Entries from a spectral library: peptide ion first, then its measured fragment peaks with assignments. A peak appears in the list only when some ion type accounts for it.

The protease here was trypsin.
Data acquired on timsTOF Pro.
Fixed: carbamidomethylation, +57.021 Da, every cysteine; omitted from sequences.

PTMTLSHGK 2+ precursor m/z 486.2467
```
	341.186 ... 46.73% <y3>
	428.217 ... 19.81% <y4>
	631.307 ... 14.59% <b6>
	642.348 ... 78.86% <y6>
	755.371 ... 18.87% <y7-H2O>
	773.387 ... 100.00% <y7>
	856.430 ... 37.21% <y8-H2O>
	874.435 ... 92.48% <y8>
```
Estimated confidence: 0.99

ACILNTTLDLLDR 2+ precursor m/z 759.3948
```
	232.074 ... 36.00% <b2>
	345.157 ... 77.77% <b3>
	458.250 ... 49.77% <b4>
	572.287 ... 25.77% <b5>
	635.358 ... 40.45% <y11-NH3++>
	714.877 ... 64.45% <y12-H2O++>
	744.415 ... 87.98% <y6>
	750.903 ... 41.80% <precursor-NH3++>
	845.474 ... 65.33% <y7>
	946.505 ... 100.00% <y8>
	1042.533 ... 29.33% <y9-H2O>
	1060.575 ... 33.78% <y9>
	1173.628 ... 76.89% <y10>
	1286.707 ... 30.22% <y11>
```
Estimated confidence: 0.99

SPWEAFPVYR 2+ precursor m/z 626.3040
```
	482.209 ... 17.26% <b4-H2O>
	534.298 ... 40.41% <y4>
	543.254 ... 14.25% <a5>
	571.249 ... 12.74% <b5>
	582.786 ... 26.71% <y9++>
	617.302 ... 11.65% <precursor-H2O++>
	631.279 ... 13.83% <internal PWEAF>
	681.366 ... 69.43% <y5>
	752.405 ... 69.04% <y6>
	881.448 ... 100.00% <y7>
	1067.520 ... 32.59% <y8>
```
Estimated confidence: 0.99